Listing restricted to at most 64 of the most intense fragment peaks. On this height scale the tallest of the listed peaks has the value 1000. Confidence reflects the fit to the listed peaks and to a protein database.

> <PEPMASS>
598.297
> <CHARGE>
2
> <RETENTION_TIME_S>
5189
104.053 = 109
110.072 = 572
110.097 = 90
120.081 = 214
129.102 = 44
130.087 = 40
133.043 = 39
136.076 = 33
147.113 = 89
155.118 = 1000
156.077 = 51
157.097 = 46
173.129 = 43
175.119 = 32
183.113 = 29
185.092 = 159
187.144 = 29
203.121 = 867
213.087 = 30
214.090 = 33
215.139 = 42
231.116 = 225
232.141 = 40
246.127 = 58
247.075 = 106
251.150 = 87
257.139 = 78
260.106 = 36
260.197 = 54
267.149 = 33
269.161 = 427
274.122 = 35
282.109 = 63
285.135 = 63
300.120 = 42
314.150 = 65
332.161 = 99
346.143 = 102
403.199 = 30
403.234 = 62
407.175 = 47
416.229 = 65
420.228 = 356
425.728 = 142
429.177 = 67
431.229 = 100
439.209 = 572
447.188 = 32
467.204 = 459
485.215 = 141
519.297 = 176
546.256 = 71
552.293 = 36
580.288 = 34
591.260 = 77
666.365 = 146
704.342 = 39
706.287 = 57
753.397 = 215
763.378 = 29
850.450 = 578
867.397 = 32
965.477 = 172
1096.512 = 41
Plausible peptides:
  VMDPSFKM[+15.9949]PK (tentative)
  VDMPSFKM[+15.9949]PK (doubtful)
These differ by one swap of neighbours.
Marked peaks (best match): y(1) 147.11; y(4) 519.30; y(5) 666.37; y(6) 753.40; y(7) 850.45; y(7)²⁺ 425.73; y(8) 965.48; y(9) 1096.51; b(2) 231.12; b(3) 346.14; b(7)²⁺ 403.20; y(1)-H2O 129.10; y(1)-NH3 130.09; a(2) 203.12; int DPS-H2O 282.11; int DPS 300.12; int PSF-H2O 314.15; int PSF 332.16; int DPSF 447.19; int PSFKM[+15.9949]P 704.34; Imm-M 104.05; Imm-F 120.08

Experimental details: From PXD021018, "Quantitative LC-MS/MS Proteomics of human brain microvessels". This sample is of Homo sapiens origin. Recorded for this sample: material: brain microvessels; extract: tryptic peptides (FASP). Enzymatic digestion was performed using trypsin. Mass spectrometer: Q Exactive HF. Fragmentation method: HCD.